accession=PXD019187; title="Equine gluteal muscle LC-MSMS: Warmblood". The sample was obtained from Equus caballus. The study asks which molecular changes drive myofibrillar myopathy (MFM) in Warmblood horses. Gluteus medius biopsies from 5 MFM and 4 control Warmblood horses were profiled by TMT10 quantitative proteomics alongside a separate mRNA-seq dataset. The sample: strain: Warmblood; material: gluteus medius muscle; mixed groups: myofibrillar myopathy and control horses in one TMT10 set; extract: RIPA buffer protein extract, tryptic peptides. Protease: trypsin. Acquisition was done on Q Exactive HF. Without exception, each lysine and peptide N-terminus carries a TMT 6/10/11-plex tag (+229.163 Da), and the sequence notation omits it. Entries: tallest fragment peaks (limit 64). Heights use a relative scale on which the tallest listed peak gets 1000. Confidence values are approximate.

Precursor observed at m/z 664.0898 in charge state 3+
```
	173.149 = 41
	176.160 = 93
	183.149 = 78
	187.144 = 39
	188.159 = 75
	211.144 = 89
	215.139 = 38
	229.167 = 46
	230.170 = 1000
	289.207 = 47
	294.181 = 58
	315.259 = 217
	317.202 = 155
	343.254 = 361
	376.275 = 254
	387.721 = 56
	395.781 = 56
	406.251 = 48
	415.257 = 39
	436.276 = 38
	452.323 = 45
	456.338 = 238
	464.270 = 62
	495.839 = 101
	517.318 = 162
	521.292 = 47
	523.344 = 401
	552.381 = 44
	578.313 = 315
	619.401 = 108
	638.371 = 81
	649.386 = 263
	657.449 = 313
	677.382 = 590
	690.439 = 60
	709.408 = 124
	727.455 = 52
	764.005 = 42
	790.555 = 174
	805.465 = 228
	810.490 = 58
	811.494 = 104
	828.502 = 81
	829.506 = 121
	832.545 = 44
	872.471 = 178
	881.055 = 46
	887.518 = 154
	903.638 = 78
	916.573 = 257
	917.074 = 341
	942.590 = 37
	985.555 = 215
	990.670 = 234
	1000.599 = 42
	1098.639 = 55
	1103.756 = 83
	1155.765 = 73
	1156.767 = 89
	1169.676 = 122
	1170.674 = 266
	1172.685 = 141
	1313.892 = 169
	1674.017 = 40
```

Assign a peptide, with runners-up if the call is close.
SFGGVPLISLGKK
Estimated confidence: 0.99

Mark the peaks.
* 230.170 = intact tag
* 289.207 = a1
* 317.202 = b1
* 376.275 = y1
* 395.781 = y3²⁺
* 436.276 = a2
* 452.323 = y4²⁺
* 464.270 = b2
* 495.839 = y5²⁺
* 521.292 = b3
* 552.381 = y6²⁺
* 578.313 = b4
* 649.386 = a5
* 657.449 = y8²⁺
* 677.382 = b5
* 764.005 = y11²⁺
* 790.555 = y3
* 887.518 = b7
* 903.638 = y4
* 990.670 = y5
* 1000.599 = b8
* 1103.756 = y6
* 1313.892 = y8
Likely interfering peptide: ILYADFK/2 at m/z 664.40, with b2 456.338, y2 523.344, b3 619.401, y3 638.371, b4 690.439, y4 709.408, b5 805.465, y5 872.471, y6 985.555